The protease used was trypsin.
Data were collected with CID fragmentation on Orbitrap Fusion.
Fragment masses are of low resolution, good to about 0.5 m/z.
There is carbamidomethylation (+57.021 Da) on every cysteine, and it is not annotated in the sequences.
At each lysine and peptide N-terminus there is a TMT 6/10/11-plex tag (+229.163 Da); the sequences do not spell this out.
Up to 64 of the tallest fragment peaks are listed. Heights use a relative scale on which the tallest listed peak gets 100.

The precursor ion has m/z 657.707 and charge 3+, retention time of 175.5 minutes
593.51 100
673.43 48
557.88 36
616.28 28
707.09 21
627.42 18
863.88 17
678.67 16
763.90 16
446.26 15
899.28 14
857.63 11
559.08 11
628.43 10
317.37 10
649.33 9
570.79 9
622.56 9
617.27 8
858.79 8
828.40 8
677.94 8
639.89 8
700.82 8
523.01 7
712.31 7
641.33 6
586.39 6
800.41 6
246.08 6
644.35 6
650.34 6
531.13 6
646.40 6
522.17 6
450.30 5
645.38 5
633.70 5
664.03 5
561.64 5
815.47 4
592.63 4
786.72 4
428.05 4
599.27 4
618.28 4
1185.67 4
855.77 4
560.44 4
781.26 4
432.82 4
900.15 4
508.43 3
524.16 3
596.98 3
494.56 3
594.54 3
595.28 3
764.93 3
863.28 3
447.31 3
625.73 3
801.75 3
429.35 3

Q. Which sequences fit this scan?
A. MAALLAGWAALGGLEAAR [very strong, 99%]

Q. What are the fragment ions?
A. 246.08 y2, 317.37 y3, 446.26 y4, 447.31 y4 M+1, 557.88 y11++ or b9++, 586.39 y12++, 593.51 b10++, 616.28 y6 or b4, 673.43 y7, 678.67 b12++ or y14++, 707.09 b13++, 763.90 b14++, 800.41 b6, 857.63 b7 or y9, 863.88 b16++, 899.28 b17++, 1185.67 b10